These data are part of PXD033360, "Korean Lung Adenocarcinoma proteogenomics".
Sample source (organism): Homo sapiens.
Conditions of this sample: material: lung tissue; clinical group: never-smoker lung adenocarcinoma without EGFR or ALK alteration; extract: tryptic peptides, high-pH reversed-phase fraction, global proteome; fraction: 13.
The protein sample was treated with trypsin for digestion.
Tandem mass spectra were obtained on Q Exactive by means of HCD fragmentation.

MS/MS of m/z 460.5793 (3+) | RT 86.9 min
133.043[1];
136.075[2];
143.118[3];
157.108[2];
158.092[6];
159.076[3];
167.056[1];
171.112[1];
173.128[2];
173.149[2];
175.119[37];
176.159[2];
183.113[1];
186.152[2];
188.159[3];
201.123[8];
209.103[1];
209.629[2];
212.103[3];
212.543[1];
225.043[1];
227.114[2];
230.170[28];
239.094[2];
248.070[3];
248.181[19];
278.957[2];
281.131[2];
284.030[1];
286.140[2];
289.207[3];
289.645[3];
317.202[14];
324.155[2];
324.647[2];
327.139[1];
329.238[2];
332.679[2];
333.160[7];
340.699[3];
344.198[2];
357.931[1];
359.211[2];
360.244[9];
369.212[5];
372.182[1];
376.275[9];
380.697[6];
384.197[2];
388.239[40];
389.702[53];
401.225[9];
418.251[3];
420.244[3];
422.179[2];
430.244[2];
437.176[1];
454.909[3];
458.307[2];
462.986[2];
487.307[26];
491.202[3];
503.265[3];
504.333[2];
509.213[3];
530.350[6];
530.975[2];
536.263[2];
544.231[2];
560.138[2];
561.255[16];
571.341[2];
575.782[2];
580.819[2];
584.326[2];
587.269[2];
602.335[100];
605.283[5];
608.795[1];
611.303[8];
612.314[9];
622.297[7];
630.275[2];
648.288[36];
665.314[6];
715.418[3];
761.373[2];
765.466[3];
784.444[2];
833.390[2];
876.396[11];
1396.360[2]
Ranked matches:
- [TMT6plex]-SAVDLSC[Carbamidomethyl]SRR, probability 0.99
Modifications: a TMT 6/10/11-plex tag on the N-terminus and carbamidomethylation on C7; Calculated monoisotopic mass: 1378.7190 Da; Share of listed intensity explained: 74%; Cleavages seen: 8 of 9; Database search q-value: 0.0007; Source protein: Plakophilin-3 (PKP3, Q9Y446); Position in protein: 123-132; Measured neutral mass: 1378.716 Da; Residues the ladder does not order: S8-R9
Annotation: 602.335 [b4], 389.702 [y6++], 388.239 [b2], 175.119 [y1], 648.288 [y5-NH3], 230.170 [whole tag], 487.307 [b3], 561.255 [y4-NH3], 317.202 [b1], 876.396 [y7-NH3], 360.244 [a2], 401.225 [y3-NH3], 201.123 [int. LS], 333.160 [y5++], 158.092 [y1-NH3], 380.697 [y6-H2O++], 665.314 [y5], 454.909 [precursor-NH3+++], 715.418 [b5], 289.645 [y4++], 143.118 [int. AV-CO], 418.251 [y3], 491.202 [int. SC[Carbamidomethyl]SR], 289.207 [a1], 248.070 [int. SC[Carbamidomethyl]], 209.629 [y3++], 584.326 [b4-H2O], 324.155 [y5-H2O++], 324.647 [y5-NH3++], 761.373 [y6-NH3], 784.444 [b6-H2O], 157.108 [y1-H2O], 173.128 [int. LS-CO], 286.140 [int. AVD], 281.131 [y4-NH3++], 133.043 [imm(C(cam))], 171.112 [int. AV], 183.113 [int. LS-H2O]